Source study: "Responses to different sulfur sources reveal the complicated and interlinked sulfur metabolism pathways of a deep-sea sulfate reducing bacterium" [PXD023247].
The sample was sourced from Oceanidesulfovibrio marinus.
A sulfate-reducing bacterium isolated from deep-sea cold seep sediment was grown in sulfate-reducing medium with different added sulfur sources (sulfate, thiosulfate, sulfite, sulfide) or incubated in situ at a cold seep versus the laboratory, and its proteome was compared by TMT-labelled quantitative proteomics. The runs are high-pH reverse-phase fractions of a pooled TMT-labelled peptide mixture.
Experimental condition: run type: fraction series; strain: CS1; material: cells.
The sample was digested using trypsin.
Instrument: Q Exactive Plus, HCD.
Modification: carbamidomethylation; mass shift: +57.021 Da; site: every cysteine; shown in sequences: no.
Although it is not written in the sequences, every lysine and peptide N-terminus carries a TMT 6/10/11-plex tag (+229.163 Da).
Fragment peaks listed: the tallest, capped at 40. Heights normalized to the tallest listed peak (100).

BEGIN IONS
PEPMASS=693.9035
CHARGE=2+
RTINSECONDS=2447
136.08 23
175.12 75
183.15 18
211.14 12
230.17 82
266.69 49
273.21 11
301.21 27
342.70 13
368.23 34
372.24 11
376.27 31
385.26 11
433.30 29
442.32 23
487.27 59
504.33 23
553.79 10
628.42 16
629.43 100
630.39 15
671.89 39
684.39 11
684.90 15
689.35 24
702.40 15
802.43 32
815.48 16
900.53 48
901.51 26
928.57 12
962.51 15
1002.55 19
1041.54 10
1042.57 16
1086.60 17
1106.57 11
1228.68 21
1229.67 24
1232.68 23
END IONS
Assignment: AADMALVTPLR [99%]
Molecular formula: C58[13C]4H108N15[15N]O17S | Monoisotopic mass: 1385.7904 Da | Mass error: +1.5 ppm | Protein match: Glucosylglycerol-phosphate synthase (DQK91_06825, A0A6P1ZLR7) | Location: 369-379 | Organism: Oceanidesulfovibrio marinus | Precursor neutral mass: 1385.792 Da
Assigned peaks: y1 175.12 | cleaved tag 230.17 | a1 273.21 | b1 301.21 | y3-17 368.23 | b2 372.24 | y3 385.26 | b3 487.27 | precursor-18^2 684.90 | b5 689.35 | b6 802.43 | y8 900.53 | b7 901.51 | b8 1002.55 | y10 1086.60